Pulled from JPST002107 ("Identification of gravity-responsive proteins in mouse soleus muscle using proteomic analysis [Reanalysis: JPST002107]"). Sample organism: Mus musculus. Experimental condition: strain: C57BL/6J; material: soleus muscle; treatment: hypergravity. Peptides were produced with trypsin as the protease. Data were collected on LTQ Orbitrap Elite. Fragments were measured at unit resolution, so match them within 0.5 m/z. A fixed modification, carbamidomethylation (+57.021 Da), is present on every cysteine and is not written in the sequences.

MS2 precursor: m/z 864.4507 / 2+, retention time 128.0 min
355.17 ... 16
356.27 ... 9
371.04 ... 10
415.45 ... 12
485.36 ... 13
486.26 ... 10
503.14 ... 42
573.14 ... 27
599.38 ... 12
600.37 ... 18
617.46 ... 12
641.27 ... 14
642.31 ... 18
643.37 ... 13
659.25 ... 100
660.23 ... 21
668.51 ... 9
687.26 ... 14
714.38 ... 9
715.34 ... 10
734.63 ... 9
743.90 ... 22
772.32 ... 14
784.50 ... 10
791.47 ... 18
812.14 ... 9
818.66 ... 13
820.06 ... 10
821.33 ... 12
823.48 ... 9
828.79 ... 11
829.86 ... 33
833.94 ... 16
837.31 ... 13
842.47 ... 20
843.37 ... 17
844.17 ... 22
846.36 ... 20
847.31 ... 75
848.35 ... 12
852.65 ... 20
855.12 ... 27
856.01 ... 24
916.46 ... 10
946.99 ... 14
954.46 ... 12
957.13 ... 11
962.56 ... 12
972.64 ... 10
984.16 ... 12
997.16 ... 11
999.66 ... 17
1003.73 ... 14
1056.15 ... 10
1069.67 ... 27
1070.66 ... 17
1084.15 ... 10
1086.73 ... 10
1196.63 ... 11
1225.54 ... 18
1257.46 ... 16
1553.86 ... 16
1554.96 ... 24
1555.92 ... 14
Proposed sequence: [Carbamyl]-EQNVKNQDLILENK [highly likely, 85%]; or IQLVEEELDRAQER [less likely, 5%]
Mods: carbamylation on the N-terminus | Monoisotopic mass: 1726.8850 Da | Mass error: +1.1 ppm | Backbone bonds with an ion: 4 of 13 | Protein match: Transport and Golgi organization protein 1 homolog (Mia3, Q8BI84) | Residues: 1322-1335 | Observed mass: 1726.887 Da | Order not shown by the fragments: E1-Q2, N3-K5, Q7-I10, L11-K14
Assignments, taking the likeliest candidate: y4 = 503.14; y8 = 972.64; y9 = 1086.73; y12++ = 714.38; b5 = 642.31; b10 = 1225.54; y8-H2O = 954.46; y10-H2O = 1196.63